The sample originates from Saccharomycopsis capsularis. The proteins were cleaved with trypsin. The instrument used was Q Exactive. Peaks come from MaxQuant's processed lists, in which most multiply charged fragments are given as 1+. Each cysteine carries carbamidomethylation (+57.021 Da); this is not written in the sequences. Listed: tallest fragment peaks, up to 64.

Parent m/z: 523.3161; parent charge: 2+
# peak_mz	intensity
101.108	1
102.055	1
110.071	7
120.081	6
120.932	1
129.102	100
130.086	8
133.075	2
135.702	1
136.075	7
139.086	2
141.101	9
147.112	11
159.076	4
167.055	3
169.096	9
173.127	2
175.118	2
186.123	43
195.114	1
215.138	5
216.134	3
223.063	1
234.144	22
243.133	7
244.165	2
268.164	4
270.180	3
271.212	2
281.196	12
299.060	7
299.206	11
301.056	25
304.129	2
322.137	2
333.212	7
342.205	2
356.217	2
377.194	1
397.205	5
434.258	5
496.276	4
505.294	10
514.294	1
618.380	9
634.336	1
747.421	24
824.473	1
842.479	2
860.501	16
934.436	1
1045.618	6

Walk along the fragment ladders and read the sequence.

Precursor: m/z 523.3161; charge: 2+; neutral mass: 1044.618 Da.

y ladder from the C-terminus, baseline water + proton = 19.018:
y1 147.112: +128.094 = K
y2 234.144: +87.032 = S
y3 333.212: +99.068 = V
y4 434.258: +101.046 = T
y5 505.294: +71.036 = A
y6 618.380: +113.086 = L/I
y7 747.421: +129.041 = E
y8 860.501: +113.080 = L/I
Between the last y ion and the whole peptide (MH+): 185.12 = a gap that could be G + K

b fragments, read from the N-terminus, starting with one proton (1.007):
b2 186.123: +185.116 = a gap that could be G + K
b3 299.206: +113.083 = L/I

The steps fix [185.116]LELATVSK, where a mass stands for residues that they leave open. Read L as L or I.

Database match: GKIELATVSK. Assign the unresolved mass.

Gap 185.116 -> GK (185.116)
Whole peptide: calculated 1044.618 Da, measured 1044.618.

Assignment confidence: 99%
Peak annotations: y_1 (147.112); y_2 (234.144); y_3 (333.212); y_4 (434.258); y_5 (505.294); y_6 (618.380); y_7 (747.421); y_8 (860.501); b_2 (186.123); b_3 (299.206); y_1-H2O (129.102); y_1-NH3 (130.086); y_2-H2O (216.134); b_2-NH3 (169.096); b_3-H2O (281.196); a_3 (271.212); p (1045.618); int IE-CO (215.138); int IE (243.133); int IEL (356.217); Imm-K (101.108); Imm-E (102.055)